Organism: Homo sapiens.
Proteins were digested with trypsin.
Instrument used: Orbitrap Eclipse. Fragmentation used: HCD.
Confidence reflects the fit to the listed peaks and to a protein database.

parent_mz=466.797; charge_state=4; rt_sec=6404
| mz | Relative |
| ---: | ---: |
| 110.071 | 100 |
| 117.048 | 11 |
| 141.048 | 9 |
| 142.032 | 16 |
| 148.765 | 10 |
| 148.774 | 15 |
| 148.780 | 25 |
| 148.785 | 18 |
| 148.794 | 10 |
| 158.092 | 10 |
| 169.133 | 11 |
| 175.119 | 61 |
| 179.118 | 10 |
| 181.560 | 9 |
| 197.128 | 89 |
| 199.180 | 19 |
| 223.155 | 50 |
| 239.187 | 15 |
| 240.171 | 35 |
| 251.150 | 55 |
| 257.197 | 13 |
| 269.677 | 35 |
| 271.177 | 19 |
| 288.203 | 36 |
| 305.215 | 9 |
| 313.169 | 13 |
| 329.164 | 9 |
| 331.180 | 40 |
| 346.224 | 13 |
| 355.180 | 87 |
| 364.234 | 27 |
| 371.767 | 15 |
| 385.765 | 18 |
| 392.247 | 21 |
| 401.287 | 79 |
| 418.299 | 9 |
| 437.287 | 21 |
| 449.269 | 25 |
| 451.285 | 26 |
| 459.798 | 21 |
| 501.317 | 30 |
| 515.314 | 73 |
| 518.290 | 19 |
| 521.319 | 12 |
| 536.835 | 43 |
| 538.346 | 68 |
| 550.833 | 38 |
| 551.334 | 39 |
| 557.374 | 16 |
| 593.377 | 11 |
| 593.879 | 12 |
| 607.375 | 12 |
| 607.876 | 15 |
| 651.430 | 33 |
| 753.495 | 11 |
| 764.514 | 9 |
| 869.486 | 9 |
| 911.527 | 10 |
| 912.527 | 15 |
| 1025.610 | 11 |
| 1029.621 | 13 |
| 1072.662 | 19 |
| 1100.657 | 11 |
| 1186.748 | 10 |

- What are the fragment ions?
  * 175.12 = y1
* 288.20 = y2
* 401.29 = y3
* 538.35 = y4
* 269.68 = y4++
* 651.43 = y5
* 764.51 = y6
* 418.30 = b1
* 385.77 = b4++
* 451.29 = b5++
* 1029.62 = b6
* 515.31 = b6++
* 1100.66 = b7
* 550.83 = b7++
* 607.38 = b8++
* 158.09 = y1-NH3
* 271.18 = y2-NH3
* 521.32 = y4-NH3
* 557.37 = b2-NH3
* 753.50 = b4-NH3
* 1072.66 = a7
* 169.13 = int PV-CO
* 197.13 = int PV
* 223.16 = int LH-CO
* 251.15 = int LH
* 364.23 = int LLH
* 110.07 = imm H
* 305.22 = tag ion
* 551.33 = b7++ 13C
* 607.88 = b8++ 13C

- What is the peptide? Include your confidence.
  - (+304.21)-IRPVMQALLHIIR: 0.99

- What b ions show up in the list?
  b1, b4, b5, b6, b7 and b8.